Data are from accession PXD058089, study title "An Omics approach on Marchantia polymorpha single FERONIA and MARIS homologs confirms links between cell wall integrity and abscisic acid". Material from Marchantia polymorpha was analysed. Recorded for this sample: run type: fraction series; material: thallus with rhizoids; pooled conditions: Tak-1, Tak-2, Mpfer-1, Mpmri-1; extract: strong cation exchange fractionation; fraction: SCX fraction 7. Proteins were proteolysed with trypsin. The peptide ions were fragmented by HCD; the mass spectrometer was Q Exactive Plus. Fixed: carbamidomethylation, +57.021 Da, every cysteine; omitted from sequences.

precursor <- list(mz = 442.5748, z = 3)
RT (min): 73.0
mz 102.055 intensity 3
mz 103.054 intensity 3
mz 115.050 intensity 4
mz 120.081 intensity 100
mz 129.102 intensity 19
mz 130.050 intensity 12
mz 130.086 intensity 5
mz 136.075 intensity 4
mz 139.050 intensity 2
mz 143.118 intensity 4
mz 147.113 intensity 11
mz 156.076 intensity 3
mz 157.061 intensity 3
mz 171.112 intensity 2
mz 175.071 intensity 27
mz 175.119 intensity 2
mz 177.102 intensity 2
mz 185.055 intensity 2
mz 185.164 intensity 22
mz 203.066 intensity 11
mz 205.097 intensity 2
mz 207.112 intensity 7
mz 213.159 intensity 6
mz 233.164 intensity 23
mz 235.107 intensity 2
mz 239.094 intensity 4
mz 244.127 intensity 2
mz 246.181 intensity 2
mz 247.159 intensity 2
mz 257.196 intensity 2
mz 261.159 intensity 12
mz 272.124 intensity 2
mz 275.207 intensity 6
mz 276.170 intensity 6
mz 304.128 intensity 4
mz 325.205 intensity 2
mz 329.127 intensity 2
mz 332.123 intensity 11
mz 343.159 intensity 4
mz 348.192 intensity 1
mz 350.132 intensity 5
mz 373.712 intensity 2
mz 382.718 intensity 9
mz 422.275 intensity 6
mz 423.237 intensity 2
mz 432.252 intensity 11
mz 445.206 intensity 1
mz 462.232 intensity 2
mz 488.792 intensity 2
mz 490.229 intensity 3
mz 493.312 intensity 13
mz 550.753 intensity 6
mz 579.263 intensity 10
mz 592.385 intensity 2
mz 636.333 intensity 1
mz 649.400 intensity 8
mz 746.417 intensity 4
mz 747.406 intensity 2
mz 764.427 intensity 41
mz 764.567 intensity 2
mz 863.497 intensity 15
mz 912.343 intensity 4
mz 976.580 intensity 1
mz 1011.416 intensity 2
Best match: DSFLVN[Deamidated]GVAFKK - almost certain
Mods: deamidation on N6
Mass error: -0.1 ppm
Share of listed intensity explained: 81%
Residues whose order the peaks leave open: D1-S2
Annotation: 120.08 [imm F], 764.43 [y7], 175.07 [a2], 233.16 [internal FL-CO], 185.16 [internal LV-CO], 129.10 [y1-H2O], 863.50 [y8], 493.31 [y4], 261.16 [internal FL], 432.25 [y8++], 332.12 [b3-H2O], 147.11 [y1], 203.07 [b2], 382.72 [y7++], 649.40 [y6], 207.11 [internal SF-CO], 213.16 [internal LV], 276.17 [internal FK], 275.21 [y2], 422.28 [y3], 130.09 [y1-NH3], 350.13 [b3], 143.12 [internal VA-CO], 343.16 [internal N[Deamidated]GVA], 325.21 [y6++], 272.12 [internal VN[Deamidated]G], 235.11 [internal SF], 185.06 [b2-H2O], 592.39 [y5], 171.11 [internal VA], 747.41 [y7-NH3], 488.79 [y9++], 247.16 [y4++], 257.20 [y2-H2O], 976.58 [y9], 445.21 [b4-H2O], 348.19 [internal SFL]